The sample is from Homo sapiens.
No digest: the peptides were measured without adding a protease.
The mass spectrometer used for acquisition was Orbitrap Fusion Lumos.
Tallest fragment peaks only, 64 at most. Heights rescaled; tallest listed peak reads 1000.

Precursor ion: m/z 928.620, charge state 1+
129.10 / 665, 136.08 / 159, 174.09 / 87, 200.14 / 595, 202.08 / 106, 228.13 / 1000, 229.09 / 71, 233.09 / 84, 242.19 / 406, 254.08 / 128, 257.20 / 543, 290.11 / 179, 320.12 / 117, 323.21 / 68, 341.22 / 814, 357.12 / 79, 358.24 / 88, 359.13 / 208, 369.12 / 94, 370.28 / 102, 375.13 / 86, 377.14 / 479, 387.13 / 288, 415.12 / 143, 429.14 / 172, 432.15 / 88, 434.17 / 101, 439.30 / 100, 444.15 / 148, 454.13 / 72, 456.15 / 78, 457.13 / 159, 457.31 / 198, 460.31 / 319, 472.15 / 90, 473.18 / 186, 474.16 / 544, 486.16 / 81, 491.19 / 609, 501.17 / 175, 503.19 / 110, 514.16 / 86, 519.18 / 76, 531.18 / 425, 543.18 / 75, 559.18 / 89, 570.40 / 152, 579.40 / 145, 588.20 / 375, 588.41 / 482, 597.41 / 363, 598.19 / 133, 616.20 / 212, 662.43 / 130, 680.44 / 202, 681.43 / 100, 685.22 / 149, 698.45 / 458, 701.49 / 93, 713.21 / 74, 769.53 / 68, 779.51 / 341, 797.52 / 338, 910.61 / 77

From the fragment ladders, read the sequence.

For the precursor at m/z 928.620 in charge state 1+, the neutral mass is 927.613 Da.

y series, C-terminal residue first, counted from water plus a proton (19.018):
y 460.31: +441.29 = a stretch that the mass alone does not identify
y 588.41: +128.10 = K
y 701.49: +113.08 = L/I
From the last y ion to the whole peptide (MH+): 227.13 = tentatively A + R, or L/I + N, or Q + V, order unknown

Stepping through the b ions from the N-terminus, beginning from a proton (1.007):
b2 228.13: +227.12 = tentatively A + R, or L/I + N, or Q + V, order unknown
b3 341.22: +113.09 = L/I
b5 597.41: +256.19 = a mass that would fit K + K
b6 698.45: +101.04 = T
b7 797.52: +99.07 = V
Step from the final b ion to the whole peptide (MH+ - H2O): 113.09 = L/I

Given the precursor mass, the b ion at 597.41 and the y ion at 460.31 break bonds that are 128.09 apart: K

Putting the steps together: [227.12 Da]LKKTVL. This is not a full sequence. L stands for leucine or isoleucine, which have the same mass.

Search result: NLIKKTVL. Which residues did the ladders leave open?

NL accounts for the 227.12 gap (calc. 227.127).
Total: 927.612 Da calculated, 927.613 Da from the precursor.

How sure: firm
Peak labels: a2 200.14; b2 228.13; b3 341.22; internal-KKT 358.24; internal-IKK 370.28; internal-KKTV 457.31; y4 460.31; y5-H2O 570.40; b5-H2O 579.40; y5 588.41; b5 597.41; b6-H2O 680.44; b6-NH3 681.43; b6 698.45; y6 701.49; a7 769.53; b7-H2O 779.51; b7 797.52; precursor-H2O 910.61